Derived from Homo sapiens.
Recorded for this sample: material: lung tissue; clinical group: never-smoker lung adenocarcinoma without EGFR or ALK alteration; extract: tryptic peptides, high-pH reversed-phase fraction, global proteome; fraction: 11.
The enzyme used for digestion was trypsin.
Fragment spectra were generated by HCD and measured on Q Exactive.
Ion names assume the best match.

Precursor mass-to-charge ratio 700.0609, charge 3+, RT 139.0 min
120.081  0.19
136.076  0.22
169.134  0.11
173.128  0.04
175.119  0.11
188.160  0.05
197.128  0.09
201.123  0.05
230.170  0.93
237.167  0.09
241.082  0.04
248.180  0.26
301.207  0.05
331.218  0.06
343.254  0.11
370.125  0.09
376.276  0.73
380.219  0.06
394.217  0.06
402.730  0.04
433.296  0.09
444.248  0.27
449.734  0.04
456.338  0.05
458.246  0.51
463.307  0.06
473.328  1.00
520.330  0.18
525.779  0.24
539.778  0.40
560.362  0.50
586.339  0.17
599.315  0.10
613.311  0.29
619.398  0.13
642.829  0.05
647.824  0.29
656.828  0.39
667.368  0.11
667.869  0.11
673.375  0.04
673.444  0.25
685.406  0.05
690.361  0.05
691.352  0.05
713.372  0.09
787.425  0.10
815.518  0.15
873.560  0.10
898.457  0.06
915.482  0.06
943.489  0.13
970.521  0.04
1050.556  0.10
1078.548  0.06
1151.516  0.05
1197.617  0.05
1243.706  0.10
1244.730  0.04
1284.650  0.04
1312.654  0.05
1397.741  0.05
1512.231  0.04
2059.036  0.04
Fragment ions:
120.081	immonium F
136.076	immonium Y
173.128	internal SI-CO
201.123	internal SI
230.170	cleaved tag
237.167	y2^2+
376.276	y1
394.217	b5^2+
449.734	b6-NH3^2+
458.246	b6^2+
473.328	y2
539.778	b7^2+
560.362	y3
613.311	b8^2+
647.824	b9-H2O^2+
656.828	b9^2+
673.444	y4
713.372	b10^2+
787.425	b5
873.560	y6
898.457	b6-NH3
915.482	b6
1050.556	a7
1078.548	b7
1284.650	a9
1312.654	b9
Putative peptide: (tmt)-RESGQQYFSIISPK(tmt) 99%
Modifications: a TMT 6/10/11-plex tag on the N-terminus and a TMT 6/10/11-plex tag on K14
Elemental formula: C89[13C]8H154N22[15N]2O27
Monoisotopic mass: 2097.1624 Da
Error: -0.7 ppm
Cleavages seen: 9 of 13
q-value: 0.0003
Source protein: Uncharacterized protein C1orf50 (C1orf50, Q9BV19)
Residues: 125-138
Protein's organism: Homo sapiens
Neutral mass: 2097.161 Da
Residues the ladder does not order: R1-Q5